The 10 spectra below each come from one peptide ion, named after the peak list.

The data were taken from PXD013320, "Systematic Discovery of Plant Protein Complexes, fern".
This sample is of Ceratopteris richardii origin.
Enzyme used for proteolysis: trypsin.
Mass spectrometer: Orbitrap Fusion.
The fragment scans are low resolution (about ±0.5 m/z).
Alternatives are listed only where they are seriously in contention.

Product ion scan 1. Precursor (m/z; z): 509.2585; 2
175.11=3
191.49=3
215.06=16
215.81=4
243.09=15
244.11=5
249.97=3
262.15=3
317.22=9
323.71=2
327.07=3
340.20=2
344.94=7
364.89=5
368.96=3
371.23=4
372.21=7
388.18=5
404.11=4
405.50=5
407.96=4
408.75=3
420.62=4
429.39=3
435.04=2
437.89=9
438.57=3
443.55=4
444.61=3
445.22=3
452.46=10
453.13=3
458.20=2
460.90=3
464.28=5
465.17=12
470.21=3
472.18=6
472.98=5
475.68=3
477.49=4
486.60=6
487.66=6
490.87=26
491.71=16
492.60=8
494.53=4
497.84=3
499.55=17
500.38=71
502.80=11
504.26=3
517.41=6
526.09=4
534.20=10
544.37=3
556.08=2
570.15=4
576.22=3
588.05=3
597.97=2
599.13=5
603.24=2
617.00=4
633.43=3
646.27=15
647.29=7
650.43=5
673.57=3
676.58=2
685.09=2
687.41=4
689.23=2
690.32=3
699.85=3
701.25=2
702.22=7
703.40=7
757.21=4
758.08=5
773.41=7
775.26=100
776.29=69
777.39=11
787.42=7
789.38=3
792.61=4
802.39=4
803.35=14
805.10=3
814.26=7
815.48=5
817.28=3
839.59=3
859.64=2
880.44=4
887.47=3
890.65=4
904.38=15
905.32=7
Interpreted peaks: 215.06 a2 | 243.09 b2 | 317.22 y3 | 371.23 y4-NH3 | 372.21 b3 | 500.38 parent-H2O(2+) | 646.27 y6 | 647.29 y6 13C | 701.25 b6 | 775.26 y7 | 814.26 b7 | 904.38 y8 | 905.32 y8 13C
Proposed peptides:
1. IEEEEALGK (0.99)
Cleavages seen: 5 of 8
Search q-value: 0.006
Residues the ladder does not order: E4-A6, G8-K9

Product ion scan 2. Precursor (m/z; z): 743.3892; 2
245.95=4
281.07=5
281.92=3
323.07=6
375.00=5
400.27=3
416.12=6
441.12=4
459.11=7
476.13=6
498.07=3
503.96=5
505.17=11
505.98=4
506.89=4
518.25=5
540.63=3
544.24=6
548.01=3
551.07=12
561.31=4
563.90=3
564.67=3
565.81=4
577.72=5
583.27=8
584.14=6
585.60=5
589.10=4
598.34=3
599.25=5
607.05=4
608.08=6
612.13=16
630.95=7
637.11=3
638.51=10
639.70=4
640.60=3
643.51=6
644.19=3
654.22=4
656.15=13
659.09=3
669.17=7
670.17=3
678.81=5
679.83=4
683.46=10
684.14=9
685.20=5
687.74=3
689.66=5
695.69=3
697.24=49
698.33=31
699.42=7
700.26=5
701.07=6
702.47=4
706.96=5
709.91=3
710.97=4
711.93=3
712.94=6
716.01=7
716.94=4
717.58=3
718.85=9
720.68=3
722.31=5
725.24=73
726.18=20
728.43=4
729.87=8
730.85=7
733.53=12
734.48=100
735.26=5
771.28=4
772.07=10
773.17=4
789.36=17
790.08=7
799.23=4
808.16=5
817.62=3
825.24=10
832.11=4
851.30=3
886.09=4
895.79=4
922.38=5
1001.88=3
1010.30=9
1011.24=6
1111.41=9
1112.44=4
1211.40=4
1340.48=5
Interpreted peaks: 245.95 y2 | 459.11 b4-NH3 | 476.13 b4 | 505.17 a5 | 644.19 b6-NH3 | 697.24 y6 | 734.48 parent-H2O(2+) | 771.28 b7-H2O | 772.07 b7-NH3 | 773.17 b7-NH3 13C | 789.36 b7 | 825.24 y7 | 1010.30 y9 | 1011.24 y9 13C | 1111.41 y10 or b10
Proposed peptides:
1. QFVTGQQPPQEVK (0.99)
Cleavages seen: 4 of 12
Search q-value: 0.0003
Residues the ladder does not order: Q1-T4, G5-Q6, P8-E11, V12-K13

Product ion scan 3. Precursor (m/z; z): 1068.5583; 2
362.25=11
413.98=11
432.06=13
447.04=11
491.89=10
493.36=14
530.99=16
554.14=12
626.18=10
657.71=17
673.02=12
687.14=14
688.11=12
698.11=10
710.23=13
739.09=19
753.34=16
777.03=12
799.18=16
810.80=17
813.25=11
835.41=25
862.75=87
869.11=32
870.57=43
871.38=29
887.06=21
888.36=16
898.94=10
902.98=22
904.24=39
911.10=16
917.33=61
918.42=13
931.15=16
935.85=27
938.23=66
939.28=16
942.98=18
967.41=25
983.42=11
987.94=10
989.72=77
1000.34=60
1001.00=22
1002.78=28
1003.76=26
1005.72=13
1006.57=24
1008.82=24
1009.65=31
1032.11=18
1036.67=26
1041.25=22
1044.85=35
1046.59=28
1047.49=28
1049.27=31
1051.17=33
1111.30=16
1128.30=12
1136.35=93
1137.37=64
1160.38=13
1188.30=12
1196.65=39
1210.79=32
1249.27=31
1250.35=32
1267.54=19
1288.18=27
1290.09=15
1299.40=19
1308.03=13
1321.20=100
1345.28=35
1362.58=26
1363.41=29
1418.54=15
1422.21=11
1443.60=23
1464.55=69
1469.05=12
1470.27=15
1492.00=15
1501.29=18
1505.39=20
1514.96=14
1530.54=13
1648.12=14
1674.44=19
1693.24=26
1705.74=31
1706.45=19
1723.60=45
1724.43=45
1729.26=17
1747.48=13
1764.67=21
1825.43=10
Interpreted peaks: 413.98 y4-H2O | 432.06 y4 | 673.02 b7 | 862.75 y16(2+) | 1000.34 b10 | 1049.27 y10 | 1136.35 y11 | 1137.37 y11 13C | 1249.27 y12 | 1362.58 y13 | 1418.54 b14 | 1723.60 y16 | 1724.43 y16 13C
Proposed peptides:
1. GAANVPYTLLSPFSTQGLSGR (0.90)
Cleavages seen: 8 of 20
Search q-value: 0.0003
Residues the ladder does not order: G1-V5, P6-Y7, P12-S14, T15-G17, L18-R21

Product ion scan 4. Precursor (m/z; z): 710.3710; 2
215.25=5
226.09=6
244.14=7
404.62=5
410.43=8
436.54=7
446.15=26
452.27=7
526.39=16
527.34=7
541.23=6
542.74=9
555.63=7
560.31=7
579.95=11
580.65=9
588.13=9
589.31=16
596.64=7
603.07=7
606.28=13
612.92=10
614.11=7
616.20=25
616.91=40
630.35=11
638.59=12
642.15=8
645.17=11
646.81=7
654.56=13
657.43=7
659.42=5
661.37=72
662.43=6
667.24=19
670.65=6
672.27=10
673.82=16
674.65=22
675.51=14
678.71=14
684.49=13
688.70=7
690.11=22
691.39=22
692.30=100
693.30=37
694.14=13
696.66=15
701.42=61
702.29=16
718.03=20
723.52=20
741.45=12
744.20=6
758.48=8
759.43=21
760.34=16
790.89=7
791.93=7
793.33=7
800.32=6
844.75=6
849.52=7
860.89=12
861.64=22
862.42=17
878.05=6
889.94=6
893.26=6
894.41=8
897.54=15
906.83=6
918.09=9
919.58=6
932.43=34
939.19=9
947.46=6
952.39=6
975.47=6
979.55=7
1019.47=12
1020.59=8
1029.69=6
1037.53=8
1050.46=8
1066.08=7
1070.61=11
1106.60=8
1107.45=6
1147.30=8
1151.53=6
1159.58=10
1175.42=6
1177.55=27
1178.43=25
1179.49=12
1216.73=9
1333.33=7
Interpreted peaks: 446.15 y4 | 541.23 b6-H2O | 589.31 y12(2+) | 642.15 b7-H2O | 661.37 y6 | 662.43 y6 13C | 701.42 parent-H2O(2+) | 741.45 b8-H2O | 759.43 b8 | 861.64 y8 | 932.43 y9 | 1019.47 y10 | 1020.59 y10 13C | 1070.61 b11-NH3 | 1106.60 y11 | 1107.45 y11 13C | 1159.58 y12-H2O | 1177.55 y12 | 1178.43 y12 13C | 1216.73 b12
Proposed peptides:
1. LEASSATVSQLEGK (0.99)
Cleavages seen: 8 of 13
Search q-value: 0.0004
Residues the ladder does not order: L1-E2, T7-V8, S9-Q10, L11-E12, G13-K14

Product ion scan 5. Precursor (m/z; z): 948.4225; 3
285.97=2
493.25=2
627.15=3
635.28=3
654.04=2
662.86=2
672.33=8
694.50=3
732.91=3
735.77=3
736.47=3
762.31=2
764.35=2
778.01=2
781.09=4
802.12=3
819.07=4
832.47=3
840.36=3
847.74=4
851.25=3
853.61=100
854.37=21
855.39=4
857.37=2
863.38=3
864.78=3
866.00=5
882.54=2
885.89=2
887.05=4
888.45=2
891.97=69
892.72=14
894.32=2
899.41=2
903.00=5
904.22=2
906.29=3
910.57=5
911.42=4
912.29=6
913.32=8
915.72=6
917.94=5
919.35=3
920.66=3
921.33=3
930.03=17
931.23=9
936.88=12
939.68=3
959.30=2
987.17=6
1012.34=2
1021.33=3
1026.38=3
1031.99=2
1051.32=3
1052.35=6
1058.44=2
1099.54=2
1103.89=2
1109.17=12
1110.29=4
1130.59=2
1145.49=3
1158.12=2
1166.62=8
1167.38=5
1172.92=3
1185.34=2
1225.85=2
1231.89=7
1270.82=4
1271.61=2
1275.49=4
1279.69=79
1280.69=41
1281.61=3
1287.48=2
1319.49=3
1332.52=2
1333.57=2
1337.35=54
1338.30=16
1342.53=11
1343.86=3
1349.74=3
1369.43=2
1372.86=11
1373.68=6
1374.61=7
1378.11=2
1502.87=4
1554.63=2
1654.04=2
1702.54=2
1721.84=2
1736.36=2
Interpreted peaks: 627.15 b6 | 840.36 y7 | 853.61 y22(3+) | 891.97 y23(3+) | 987.17 y17(2+) | 1109.17 y19(2+) | 1166.62 y20(2+) | 1279.69 y22(2+) | 1337.35 y23(2+) | 1342.53 y12 | 1372.86 y24(2+)
Proposed peptides:
1. VADPEDDEDEEEKPFSGNFGTQIFK (0.99)
Cleavages seen: 8 of 24
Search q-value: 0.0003
Residues the ladder does not order: P4-E5, D7-E8, D9-K13, P14-N18, F19-K25

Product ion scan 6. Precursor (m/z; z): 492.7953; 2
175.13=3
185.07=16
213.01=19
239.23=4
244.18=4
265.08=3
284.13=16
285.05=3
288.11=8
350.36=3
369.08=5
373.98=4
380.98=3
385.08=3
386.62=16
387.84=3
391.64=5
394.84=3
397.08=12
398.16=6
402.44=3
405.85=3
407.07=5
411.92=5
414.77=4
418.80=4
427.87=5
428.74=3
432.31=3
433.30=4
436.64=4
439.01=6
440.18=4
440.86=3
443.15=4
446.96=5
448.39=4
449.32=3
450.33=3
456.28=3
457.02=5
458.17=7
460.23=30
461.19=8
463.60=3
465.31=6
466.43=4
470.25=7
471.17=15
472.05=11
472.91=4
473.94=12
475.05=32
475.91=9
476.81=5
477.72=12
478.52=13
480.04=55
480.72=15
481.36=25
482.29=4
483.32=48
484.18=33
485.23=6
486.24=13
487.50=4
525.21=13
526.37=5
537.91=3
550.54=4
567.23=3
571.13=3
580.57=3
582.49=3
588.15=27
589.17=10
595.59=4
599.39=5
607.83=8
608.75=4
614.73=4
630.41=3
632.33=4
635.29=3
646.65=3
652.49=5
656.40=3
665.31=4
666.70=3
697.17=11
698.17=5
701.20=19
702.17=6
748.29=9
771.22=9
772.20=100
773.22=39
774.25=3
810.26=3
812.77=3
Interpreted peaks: 175.13 y1 | 185.07 a2 | 213.01 b2 | 284.13 b3 | 288.11 y2 | 386.62 y7(2+) | 397.08 b4 | 460.23 y4 | 461.19 y4 13C | 483.32 parent-H2O(2+) | 525.21 b5 | 526.37 b5 13C | 588.15 y5 | 589.17 y5 13C | 697.17 b7 | 698.17 b7 13C | 701.20 y6 | 702.17 y6 13C | 772.20 y7 | 773.22 y7 13C | 810.26 b8
Proposed peptides:
1. VIALQGDLR (0.99)
Cleavages seen: 6 of 8
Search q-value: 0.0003
Residues the ladder does not order: V1-I2, G6-D7

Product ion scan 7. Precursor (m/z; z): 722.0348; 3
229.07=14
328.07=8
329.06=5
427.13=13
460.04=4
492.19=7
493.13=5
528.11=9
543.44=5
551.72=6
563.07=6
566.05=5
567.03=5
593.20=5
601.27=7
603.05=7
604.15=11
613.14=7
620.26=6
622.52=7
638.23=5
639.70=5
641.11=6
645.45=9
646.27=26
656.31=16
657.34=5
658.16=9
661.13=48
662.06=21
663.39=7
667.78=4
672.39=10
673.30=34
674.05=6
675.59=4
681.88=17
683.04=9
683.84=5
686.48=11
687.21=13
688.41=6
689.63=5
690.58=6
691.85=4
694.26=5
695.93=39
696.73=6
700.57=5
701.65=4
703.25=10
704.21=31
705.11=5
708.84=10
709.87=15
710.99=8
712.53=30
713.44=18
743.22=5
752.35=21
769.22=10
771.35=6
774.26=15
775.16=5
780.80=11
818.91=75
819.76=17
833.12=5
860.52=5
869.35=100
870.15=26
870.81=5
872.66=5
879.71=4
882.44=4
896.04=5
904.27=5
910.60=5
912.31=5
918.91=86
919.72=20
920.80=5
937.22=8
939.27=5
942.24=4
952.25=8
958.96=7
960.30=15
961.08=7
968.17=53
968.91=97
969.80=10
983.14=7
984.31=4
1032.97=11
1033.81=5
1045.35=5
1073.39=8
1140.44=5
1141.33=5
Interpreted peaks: 229.07 b2 | 328.07 b3 | 427.13 b4 | 528.11 b5 | 604.15 y5 | 646.27 b12(2+) or y18(3+) | 661.13 y6 | 662.06 y6 13C | 695.93 b13(2+) | 752.35 b14(2+) | 774.26 y7 | 775.16 y7 13C | 780.80 b15(2+) | 818.91 y15(2+) | 869.35 b8 or y16(2+) | 918.91 y17(2+) | 968.91 y18(2+) | 1032.97 y19(2+) | 1045.35 y10
Proposed peptides:
1. VEVVTPEDHLGDVIGDLNSR (0.99)
Cleavages seen: 9 of 19
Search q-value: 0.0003
Residues the ladder does not order: P6-L10, G11-V13, D16-R20

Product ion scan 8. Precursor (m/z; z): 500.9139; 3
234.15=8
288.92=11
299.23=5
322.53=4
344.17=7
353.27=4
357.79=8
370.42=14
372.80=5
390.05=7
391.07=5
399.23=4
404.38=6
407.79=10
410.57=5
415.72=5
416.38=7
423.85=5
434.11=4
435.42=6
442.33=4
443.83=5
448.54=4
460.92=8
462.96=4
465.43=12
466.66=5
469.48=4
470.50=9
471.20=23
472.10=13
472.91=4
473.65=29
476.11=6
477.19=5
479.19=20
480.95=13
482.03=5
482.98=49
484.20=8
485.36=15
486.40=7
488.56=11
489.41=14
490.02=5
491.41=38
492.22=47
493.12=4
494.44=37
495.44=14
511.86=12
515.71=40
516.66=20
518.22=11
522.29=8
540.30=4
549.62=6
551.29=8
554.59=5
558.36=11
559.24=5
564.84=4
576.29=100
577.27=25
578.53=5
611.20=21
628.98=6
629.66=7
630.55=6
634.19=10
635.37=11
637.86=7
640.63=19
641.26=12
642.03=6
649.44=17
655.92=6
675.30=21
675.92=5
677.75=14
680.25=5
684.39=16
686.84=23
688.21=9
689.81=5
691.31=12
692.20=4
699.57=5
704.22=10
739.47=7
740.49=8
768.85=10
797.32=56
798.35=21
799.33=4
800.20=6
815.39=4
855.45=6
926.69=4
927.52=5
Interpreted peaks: 288.92 y6(2+) | 471.20 b4 | 479.19 y5 | 511.86 b8(2+) | 515.71 y9(2+) | 576.29 y6 | 577.27 y6 13C | 634.19 b5 | 649.44 b11(2+) | 677.75 b12(2+) | 704.22 y7 | 797.32 b6 | 798.35 b6 13C
Proposed peptides:
1. RAQDYYKPGSMGK (0.99)
Cleavages seen: 7 of 12
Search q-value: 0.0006
Residues the ladder does not order: R1-D4, G9-M11

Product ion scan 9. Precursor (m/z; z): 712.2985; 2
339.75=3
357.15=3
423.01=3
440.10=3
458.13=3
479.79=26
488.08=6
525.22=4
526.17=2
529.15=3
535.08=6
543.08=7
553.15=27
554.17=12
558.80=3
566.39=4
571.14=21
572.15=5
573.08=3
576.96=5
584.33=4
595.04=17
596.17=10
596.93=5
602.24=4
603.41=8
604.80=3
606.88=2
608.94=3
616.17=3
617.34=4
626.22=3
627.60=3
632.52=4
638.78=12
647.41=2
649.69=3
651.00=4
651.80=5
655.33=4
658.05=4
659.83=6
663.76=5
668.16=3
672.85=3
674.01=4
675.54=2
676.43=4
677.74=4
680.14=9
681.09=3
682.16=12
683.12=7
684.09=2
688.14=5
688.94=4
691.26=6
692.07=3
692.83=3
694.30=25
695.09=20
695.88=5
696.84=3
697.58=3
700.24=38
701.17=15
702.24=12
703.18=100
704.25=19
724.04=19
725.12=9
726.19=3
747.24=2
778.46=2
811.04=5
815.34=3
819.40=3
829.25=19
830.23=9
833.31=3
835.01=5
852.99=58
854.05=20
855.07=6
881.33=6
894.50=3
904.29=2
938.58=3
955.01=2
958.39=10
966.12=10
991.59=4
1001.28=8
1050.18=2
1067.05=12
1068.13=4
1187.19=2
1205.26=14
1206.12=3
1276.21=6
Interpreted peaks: 423.01 y4 | 440.10 b4-H2O | 458.13 b4 | 543.08 a5 | 553.15 b5-H2O | 571.14 b5 | 572.15 b5 13C | 595.04 y6 | 682.16 b6-H2O | 700.24 b6 | 701.17 b6 13C | 703.18 parent-H2O(2+) | 724.04 y7 | 725.12 y7 13C | 829.25 b7 | 830.23 b7 13C | 852.99 y8 | 854.05 y8 13C | 966.12 y9 | 1001.28 b9 | 1067.05 y10 | 1068.13 y10 13C | 1205.26 b11 | 1206.12 b11 13C
Proposed peptides:
1. EQVTIEEGDGM[Oxidation]AE (0.99)
Cleavages seen: 7 of 12
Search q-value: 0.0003
Residues the ladder does not order: E1-V3, G8-D9, G10-M11, A12-E13

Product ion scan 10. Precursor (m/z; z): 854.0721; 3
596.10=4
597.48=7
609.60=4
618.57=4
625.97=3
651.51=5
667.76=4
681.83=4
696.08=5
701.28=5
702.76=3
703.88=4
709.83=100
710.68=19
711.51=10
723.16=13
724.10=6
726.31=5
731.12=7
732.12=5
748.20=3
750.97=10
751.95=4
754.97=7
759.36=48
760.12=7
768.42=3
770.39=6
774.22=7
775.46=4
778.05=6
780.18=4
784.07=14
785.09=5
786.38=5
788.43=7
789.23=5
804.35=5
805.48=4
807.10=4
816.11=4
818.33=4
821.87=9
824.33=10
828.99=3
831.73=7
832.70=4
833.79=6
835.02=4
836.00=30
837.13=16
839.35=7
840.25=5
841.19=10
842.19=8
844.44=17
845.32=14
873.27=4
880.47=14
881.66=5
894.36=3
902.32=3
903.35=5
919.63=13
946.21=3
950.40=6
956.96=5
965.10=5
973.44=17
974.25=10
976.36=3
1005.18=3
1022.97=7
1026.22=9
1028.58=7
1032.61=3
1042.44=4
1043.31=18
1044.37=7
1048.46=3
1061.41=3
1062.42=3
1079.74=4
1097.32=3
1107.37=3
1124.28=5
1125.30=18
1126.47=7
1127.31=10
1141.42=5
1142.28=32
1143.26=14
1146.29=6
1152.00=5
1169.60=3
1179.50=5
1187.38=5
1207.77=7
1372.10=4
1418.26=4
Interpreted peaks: 709.83 y13(2+) | 723.16 y6 | 724.10 y6 13C | 759.36 y14(2+) | 784.07 b8-NH3 | 785.09 b8-NH3 13C | 836.00 y7 | 837.13 y7 13C | 880.47 y16(2+) | 919.63 b18(2+) | 950.40 y8 | 973.44 y17(2+) | 1026.22 b10-NH3 | 1043.31 b10 | 1044.37 b10 13C | 1125.30 b11-NH3 | 1126.47 b11-NH3 13C | 1142.28 b11 | 1143.26 b11 13C
Proposed peptides:
1. ANSDGAVWEIVPAGNENIDM[Oxidation]TNVK (0.99)
Cleavages seen: 7 of 23
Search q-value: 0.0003
Residues the ladder does not order: A1-V7, E9-I10, P12-E16, D19-K24